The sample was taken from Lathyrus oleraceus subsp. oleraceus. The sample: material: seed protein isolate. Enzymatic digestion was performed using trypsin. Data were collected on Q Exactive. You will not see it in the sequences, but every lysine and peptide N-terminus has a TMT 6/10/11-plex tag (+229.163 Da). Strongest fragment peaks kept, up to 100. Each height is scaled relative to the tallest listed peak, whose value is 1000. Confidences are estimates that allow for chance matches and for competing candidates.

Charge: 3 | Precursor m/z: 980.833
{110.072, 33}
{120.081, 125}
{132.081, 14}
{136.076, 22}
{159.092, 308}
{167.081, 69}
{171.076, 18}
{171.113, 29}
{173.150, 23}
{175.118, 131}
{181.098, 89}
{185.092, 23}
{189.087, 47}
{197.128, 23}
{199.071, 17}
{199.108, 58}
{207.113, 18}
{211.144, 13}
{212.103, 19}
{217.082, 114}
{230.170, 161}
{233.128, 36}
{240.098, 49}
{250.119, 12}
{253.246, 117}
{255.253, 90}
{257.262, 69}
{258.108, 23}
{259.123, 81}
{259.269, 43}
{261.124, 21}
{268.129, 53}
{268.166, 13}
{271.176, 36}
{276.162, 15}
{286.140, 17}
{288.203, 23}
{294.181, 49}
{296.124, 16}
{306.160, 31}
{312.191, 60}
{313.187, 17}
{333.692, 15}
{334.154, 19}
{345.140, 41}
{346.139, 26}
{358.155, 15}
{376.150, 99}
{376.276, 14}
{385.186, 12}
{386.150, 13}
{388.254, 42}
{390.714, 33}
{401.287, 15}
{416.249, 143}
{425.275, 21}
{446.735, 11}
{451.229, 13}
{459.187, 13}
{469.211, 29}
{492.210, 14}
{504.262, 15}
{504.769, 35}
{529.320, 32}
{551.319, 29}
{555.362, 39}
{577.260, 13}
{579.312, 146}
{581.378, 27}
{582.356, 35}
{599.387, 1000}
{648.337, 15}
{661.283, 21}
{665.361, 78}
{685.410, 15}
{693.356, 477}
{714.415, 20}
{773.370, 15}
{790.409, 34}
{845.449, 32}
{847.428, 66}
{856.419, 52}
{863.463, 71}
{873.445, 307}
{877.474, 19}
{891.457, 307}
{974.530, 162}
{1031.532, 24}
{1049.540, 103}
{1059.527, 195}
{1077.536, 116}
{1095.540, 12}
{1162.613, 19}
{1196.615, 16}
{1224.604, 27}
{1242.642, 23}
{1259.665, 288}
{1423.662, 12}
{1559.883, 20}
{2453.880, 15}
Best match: WYNPTWFSEQIPSTPYDPTILR
P(correct): 0.99
Matched intensity: 83% | Bonds covered: 16 of 21 | Organism: Pisum sativum | Residues the ladder does not order: S8-I11, S13-T14, P18-T19
Identified fragments:
immonium F: 120.081
immonium Y: 136.076
immonium W: 159.092
PS-H2O internal: 167.081
ST-H2O internal: 171.076
PT-CO internal: 171.113
y1: 175.118
PT-H2O internal: 181.098
PS internal: 185.092
ST internal: 189.087
SE-H2O internal: 199.071
PT internal: 199.108
IP internal: 211.144
NP internal: 212.103
SE internal: 217.082
intact tag: 230.170
PY-CO internal: 233.128
EQ-H2O internal: 240.098
EQ internal: 258.108
PY internal: 261.124
PST-H2O internal: 268.129
y2-NH3: 271.176
PST internal: 286.140
y2: 288.203
PTI-H2O internal: 294.181
WF-CO internal: 306.160
PTI internal: 312.191
WF internal: 334.154
SEQ internal: 345.140
PYD internal: 376.150
PTW internal: 385.186
a1: 388.254
y3: 401.287
b1: 416.249
PTIL internal: 425.275
FSEQ internal: 492.210
a2: 551.319
b2: 579.312
y5-H2O: 581.378
y5-NH3: 582.356
y5: 599.387
PSTPYD internal: 661.283
a3: 665.361
b3: 693.356
y6: 714.415
b4: 790.409
a5: 863.463
b5-H2O: 873.445
y7: 877.474
b5: 891.457
y8: 974.530
a6: 1049.540
b6-H2O: 1059.527
b6: 1077.536
y10: 1162.613
a7: 1196.615
b7: 1224.604
y11-NH3: 1242.642
y11: 1259.665
b9-NH3: 1423.662